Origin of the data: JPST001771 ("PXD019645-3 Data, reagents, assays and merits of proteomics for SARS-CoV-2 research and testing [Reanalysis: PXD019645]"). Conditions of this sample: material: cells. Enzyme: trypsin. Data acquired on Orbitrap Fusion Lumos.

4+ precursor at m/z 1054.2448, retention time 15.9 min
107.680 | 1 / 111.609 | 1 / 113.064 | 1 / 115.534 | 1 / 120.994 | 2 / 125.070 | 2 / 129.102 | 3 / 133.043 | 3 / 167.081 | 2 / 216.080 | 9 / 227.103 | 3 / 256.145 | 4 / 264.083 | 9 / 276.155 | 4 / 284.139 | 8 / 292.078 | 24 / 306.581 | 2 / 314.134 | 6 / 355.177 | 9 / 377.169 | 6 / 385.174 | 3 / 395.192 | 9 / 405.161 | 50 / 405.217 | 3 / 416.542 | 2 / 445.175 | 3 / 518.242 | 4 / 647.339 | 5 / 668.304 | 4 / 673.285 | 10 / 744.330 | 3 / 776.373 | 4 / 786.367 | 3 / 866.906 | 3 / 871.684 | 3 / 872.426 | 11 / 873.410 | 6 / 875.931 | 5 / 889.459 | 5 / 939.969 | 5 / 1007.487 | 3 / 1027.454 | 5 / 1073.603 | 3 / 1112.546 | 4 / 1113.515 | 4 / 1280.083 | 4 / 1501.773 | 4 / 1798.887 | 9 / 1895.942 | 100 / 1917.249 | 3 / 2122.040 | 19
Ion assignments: y2+ +EK 276.155; y5+ +ENK 647.339; y6+ +E 776.373; y7+ +L 889.459; y9+ +AI 1073.603; y12+ +HYQ 1501.773; y15+ +PAE 1798.887; y16+ +P 1895.942; y18+ +PE 2122.040; b2+ +C[Carbamidomethyl]M 292.078; b3+ +L 405.161; b4+ +L 518.242; b7+ +PWA 872.426; y1-H2O+ 129.102; y16-NH3++ 939.969; a1+ 133.043; a2+ 264.083; a3+ 377.169; internal-PE 227.103; internal-PW-CO 256.145; internal-PW 284.139; internal-PTD 314.134; internal-PWA 355.177; internal-APTD 385.174; internal-EPPA 395.192; internal-PTDM 445.175; internal-PWAPTD 668.304; internal-PTDMLD 673.285
Candidates:
  C[Carbamidomethyl]MLLPWAPTDMLDLSSC[Carbamidomethyl]TPEPPAEHYQAILEENKEK (90%)
Formula: C184H285N45O60S4 | Theoretical neutral mass: 4212.9516 Da | Error: -0.4 ppm | Intensity explained: 81% | Cleavages seen: 13 of 35